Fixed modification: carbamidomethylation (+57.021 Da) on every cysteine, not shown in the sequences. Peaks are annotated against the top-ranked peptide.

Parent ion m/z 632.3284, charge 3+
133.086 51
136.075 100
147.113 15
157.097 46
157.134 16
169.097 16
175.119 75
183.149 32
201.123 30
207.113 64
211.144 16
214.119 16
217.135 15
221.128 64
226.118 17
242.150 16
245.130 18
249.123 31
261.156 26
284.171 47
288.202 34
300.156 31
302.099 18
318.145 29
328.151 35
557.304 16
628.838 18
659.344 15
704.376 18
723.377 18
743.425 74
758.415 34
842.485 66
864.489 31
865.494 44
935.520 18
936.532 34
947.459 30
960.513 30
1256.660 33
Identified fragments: y1 +K 147.113, y2 +H 284.171, y6 743.425, y7 +V 842.485, y11 1256.660, y11 2+ 628.838, b2 +GV 157.097, b3-H2O 226.118, int GED 302.099
Proposed peptide: GVSFTFGEDIVAQFLHK (confidence 90%)
PTMs: none
Elemental formula: C89H131N21O25
Calculated monoisotopic mass: 1893.9625 Da
Explained intensity: 25%
Backbone bonds with an ion: 6 of 16
Source protein: Serine/threonine-protein phosphatase (PHATRDRAFT_50645, B7FRF1)
Protein positions: 232-248
Order not fixed by the main ion series: G1-V2, S3-F6, G7-I10, A12-L15

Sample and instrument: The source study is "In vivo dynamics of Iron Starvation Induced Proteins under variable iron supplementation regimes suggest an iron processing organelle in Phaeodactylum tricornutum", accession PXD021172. organism=Phaeodactylum tricornutum. Conditions of this sample: material: cells. The digest was prepared with trypsin. Spectra from Q Exactive Plus.